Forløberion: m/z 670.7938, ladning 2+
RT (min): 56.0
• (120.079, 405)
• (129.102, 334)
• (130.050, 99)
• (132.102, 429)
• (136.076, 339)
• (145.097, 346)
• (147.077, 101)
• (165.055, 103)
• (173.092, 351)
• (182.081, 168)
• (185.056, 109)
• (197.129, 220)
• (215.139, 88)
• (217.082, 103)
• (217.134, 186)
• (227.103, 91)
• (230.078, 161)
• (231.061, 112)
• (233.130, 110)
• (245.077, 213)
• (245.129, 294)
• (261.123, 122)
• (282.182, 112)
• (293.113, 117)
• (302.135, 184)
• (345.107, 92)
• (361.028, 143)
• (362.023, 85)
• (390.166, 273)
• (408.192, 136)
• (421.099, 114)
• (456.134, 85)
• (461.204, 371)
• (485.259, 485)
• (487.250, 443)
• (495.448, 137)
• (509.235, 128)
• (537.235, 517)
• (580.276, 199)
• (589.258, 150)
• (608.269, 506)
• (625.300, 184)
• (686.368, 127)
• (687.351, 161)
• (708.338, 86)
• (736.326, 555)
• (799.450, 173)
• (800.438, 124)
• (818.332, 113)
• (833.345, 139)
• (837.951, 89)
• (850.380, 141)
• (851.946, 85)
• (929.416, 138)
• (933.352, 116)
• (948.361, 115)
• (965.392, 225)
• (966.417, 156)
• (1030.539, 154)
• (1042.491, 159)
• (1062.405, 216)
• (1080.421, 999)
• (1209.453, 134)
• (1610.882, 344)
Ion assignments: {"132.102": "y1", "245.129": "b2", "408.192": "b3", "537.235": "b4", "608.269": "b5", "736.326": "b6", "850.380": "b7", "965.392": "b8", "1080.421": "b9", "1209.453": "b10", "833.345": "b7-NH3", "948.361": "b8-NH3", "1062.405": "b9-H2O", "217.134": "a2", "509.235": "a4", "580.276": "a5", "390.166": "internal-PYE", "461.204": "internal-PYEA", "589.258": "internal-PYEAQ", "120.079": "F immonium", "136.076": "Y immonium"}
What it could be: {"FPYEAQNDDEL": "favoured", "PFYEAQNDDEL": "outside chance"}

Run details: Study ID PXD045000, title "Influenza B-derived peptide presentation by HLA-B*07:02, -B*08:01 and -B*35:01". Species: Homo sapiens. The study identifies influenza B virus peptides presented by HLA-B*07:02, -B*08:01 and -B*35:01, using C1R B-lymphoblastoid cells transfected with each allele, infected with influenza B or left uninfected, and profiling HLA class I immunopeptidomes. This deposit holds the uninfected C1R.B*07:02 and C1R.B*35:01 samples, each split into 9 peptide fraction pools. Conditions of this sample: strain: C1R.B*35:01; material: B-lymphoblastoid cells; genotype: transfected with HLA-B*35:01; treatment: uninfected; extract: HLA class I peptides immunopurified with W6/32 antibody; fraction: pool 7. No protease step here; the peptides were measured undigested. Analysis was carried out on Q Exactive.